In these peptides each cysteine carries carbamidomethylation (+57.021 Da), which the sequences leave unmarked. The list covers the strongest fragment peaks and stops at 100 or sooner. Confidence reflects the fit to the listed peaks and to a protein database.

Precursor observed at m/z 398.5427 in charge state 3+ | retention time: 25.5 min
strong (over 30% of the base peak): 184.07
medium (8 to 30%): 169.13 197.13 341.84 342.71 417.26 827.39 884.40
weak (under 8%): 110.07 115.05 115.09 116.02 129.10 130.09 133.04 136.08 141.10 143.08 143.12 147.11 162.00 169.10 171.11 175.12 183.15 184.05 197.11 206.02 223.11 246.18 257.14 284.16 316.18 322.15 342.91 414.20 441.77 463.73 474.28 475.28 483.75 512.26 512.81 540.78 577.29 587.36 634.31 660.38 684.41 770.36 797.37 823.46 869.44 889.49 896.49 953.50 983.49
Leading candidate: IPVSYCGK[GG]R
Match probability: 99%
Elemental formula: C51H84N16O15S
Calculated monoisotopic mass: 1192.6023 Da
Error: +3.3 ppm
Explained intensity: 19%
Cleavages seen: 7 of 8
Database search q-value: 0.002
Residues whose order the peaks leave open: I1-P2
Fragment annotation: [(133.04, "immonium C(cam)"), (136.08, "immonium Y"), (175.12, "y1"), (183.15, "a2"), (417.26, "y2"), (474.28, "y3"), (634.31, "y4"), (797.37, "y5"), (884.40, "y6"), (983.49, "y7")]

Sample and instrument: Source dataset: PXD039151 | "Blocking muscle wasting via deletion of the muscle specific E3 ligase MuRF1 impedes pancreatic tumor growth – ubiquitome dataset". The sample originates from Mus musculus. Sample conditions: material: tibialis anterior muscle (pooled); extract: diGly (K-ε-GG) ubiquitin remnant peptide enrichment. Proteins were subjected to digestion with trypsin. Fragmentation: HCD; instrument: Orbitrap Fusion Lumos.